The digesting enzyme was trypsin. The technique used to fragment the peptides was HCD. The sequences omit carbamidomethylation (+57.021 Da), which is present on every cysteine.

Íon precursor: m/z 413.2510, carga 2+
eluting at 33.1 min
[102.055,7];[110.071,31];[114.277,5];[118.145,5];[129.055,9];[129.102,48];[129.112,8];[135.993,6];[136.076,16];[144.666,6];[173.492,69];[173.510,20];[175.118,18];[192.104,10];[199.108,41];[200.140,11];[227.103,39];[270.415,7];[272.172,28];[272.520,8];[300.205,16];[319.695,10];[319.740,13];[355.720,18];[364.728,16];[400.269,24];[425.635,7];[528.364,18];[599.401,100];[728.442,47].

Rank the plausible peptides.
PEAKKPR
Certainty: 99%
Other candidates: none found

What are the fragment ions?
102.06 = E immonium; 175.12 = y1; 199.11 = a2; 200.14 = internal AK; 227.10 = b2; 272.17 = y2; 300.21 = y5++; 355.72 = y6-H2O++; 364.73 = y6++; 400.27 = y3; 528.36 = y4; 599.40 = y5; 728.44 = y6

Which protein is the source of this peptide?
Integrator complex subunit 11 (INTS11, Q5TA45), residues 471 to 477.

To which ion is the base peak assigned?
The peak at m/z 599.401 is y5: the last 5 residues (AKKPR), charge 1+.

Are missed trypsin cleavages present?
Yes, 1; the enzyme did not cut after K4.

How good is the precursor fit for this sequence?
Theoretical m/z 413.2507; mass error +0.7 ppm.